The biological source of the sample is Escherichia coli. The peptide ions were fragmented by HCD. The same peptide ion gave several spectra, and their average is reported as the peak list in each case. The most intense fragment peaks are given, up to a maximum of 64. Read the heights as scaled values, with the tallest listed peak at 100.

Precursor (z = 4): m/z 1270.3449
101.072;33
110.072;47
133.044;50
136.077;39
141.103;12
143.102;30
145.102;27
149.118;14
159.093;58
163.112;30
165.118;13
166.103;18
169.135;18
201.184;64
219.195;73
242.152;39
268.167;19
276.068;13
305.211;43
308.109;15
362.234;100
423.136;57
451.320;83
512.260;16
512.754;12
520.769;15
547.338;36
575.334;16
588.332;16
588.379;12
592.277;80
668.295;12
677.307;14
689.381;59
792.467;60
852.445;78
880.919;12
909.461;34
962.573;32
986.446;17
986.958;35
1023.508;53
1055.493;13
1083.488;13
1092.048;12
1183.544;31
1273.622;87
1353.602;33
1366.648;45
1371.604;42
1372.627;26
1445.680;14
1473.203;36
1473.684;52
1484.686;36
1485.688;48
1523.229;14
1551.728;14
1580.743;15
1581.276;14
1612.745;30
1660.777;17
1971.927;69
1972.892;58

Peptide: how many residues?
Residue count: 40.

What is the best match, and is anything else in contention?
(+304.21)-GPETYGNC(+57.02)STLQFC(+57.02)DVGGVWPVAIGHPC(+57.02)YGC(+57.02)NEEGIGFHK(+304.21) (99%)

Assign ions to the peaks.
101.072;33 Q immonium
110.072;47 H immonium
133.044;50 C(cam) immonium
136.077;39 Y immonium
141.103;12 n/a
143.102;30 n/a
145.102;27 n/a
149.118;14 n/a
159.093;58 W immonium
163.112;30 n/a
165.118;13 n/a
166.103;18 n/a
169.135;18 n/a
201.184;64 n/a
219.195;73 n/a
242.152;39 int LQ
268.167;19 int PVA
276.068;13 int C(+57.02)D
305.211;43 cleaved tag
308.109;15 int FC(+57.02)
362.234;100 b1+
423.136;57 int FC(+57.02)D
451.320;83 y1+
512.260;16 n/a
512.754;12 n/a
520.769;15 n/a
547.338;36 n/a
575.334;16 int PVAIGH
588.332;16 b3+
588.379;12 y2+
592.277;80 n/a
668.295;12 n/a
677.307;14 n/a
689.381;59 b4+
792.467;60 y4+
852.445;78 b5+
880.919;12 n/a
909.461;34 b6+
962.573;32 y6+
986.446;17 y14++
986.958;35 y14++ M+1
1023.508;53 b7+
1055.493;13 n/a
1083.488;13 y16++
1092.048;12 n/a
1183.544;31 b8+
1273.622;87 y20++
1353.602;33 b10-H2O+
1366.648;45 y21++
1371.604;42 b10+
1372.627;26 b10+ M+1
1445.680;14 n/a
1473.203;36 y24++
1473.684;52 y24++ M+1
1484.686;36 b11+
1485.688;48 b11+ M+1
1523.229;14 n/a
1551.728;14 y11+
1580.743;15 n/a
1581.276;14 n/a
1612.745;30 b12+
1660.777;17 n/a
1971.927;69 y14+
1972.892;58 n/a

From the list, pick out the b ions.
b1, b3, b4, b5, b6, b7, b8, b10, b11 and b12.

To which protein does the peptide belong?
Hydrogenase-2 small chain (hybO, P69741), residues 265 to 304.

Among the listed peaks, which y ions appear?
y1, y2, y4, y6, y11, y14, y16, y20, y21 and y24.

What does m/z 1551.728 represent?
m/z 1551.728 corresponds to y11+, i.e. the last 11 residues (GCNEEGIGFHK), charge 1+.